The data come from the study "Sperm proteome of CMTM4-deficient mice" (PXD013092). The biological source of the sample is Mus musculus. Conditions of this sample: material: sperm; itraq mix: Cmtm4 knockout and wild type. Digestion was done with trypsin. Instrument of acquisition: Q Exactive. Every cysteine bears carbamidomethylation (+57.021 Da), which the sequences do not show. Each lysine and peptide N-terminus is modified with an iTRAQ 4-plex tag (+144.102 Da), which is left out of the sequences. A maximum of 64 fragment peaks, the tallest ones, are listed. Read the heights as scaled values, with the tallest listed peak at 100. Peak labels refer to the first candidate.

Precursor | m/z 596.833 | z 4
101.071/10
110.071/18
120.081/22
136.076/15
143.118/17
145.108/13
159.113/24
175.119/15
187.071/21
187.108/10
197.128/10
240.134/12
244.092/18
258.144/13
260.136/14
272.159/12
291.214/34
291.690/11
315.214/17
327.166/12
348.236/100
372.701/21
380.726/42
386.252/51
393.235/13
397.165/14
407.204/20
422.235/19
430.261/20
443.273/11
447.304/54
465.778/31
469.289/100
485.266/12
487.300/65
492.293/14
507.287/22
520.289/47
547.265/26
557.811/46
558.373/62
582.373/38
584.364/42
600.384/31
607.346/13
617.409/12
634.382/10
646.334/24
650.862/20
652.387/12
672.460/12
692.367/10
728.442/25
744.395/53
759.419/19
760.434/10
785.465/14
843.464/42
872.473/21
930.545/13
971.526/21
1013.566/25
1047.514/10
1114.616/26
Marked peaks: 101.07: Q immonium, 110.07: H immonium, 145.11: intact tag, 159.11: int(SV-CO), 187.07: int(GE), 187.11: int(SV), 240.13: int(GLS-H2O), 244.09: int(GEG), 258.14: int(GLS), 272.16: int(VAT), 291.21: y1, 315.21: b2, 348.24: y2, 372.70: y5(2+), 386.25: b3, 397.17: int(VCH), 422.24: y6(2+), 447.30: y3, 469.29: b4-H2O, 487.30: b4, 507.29: y8(2+), 557.81: y9(2+), 582.37: b5-H2O, 584.36: y4, 600.38: b5, 607.35: y10(2+), 650.86: y11(2+), 728.44: b6, 744.40: y5, 785.47: b7, 843.46: y6, 971.53: b9, 1013.57: y8, 1114.62: y9
Peptide: AVATLQGEGLSVTGIVCHVGK
Probability: 99%
Share of listed intensity explained: 65%
Protein match: Dehydrogenase/reductase SDR family member 4 (Dhrs4, Q99LB2)
Position in protein: 73-93
Organism: Mus musculus
Precursor neutral mass: 2383.303 Da